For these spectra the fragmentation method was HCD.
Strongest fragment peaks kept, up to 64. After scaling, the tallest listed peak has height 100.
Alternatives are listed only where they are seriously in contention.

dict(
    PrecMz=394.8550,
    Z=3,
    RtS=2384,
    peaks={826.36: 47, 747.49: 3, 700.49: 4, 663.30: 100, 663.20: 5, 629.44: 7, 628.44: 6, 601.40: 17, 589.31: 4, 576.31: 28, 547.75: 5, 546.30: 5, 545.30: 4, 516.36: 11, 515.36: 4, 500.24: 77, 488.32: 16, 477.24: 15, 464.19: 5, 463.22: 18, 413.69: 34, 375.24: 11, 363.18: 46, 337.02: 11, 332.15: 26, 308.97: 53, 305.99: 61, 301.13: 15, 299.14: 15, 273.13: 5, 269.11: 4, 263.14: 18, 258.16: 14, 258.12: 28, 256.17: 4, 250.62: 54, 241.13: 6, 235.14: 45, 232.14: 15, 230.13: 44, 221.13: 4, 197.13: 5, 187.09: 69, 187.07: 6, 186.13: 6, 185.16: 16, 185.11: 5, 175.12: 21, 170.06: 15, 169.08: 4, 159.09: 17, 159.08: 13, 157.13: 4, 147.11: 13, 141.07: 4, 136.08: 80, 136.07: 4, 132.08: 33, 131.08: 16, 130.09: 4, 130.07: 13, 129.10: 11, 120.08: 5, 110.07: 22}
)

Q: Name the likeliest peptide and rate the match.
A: AWVYYHMGR (very strong)

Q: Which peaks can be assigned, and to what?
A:
110.07,Imm-H
136.08,Imm-Y
159.09,Imm-W
175.12,y1
230.13,a2
232.14,y2
235.14,internal-VY-CO
250.62,y4++
258.12,b2
263.14,internal-VY
269.11,internal-HM
273.13,internal-YH-CO
301.13,internal-YH
332.15,y5++
363.18,y3
413.69,y6++
463.22,y7++
464.19,internal-YYH
500.24,y4
547.75,y8-NH3++
663.30,y5
826.36,y6

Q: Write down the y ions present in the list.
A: y1, y2, y3, y4, y5, y6 and y7.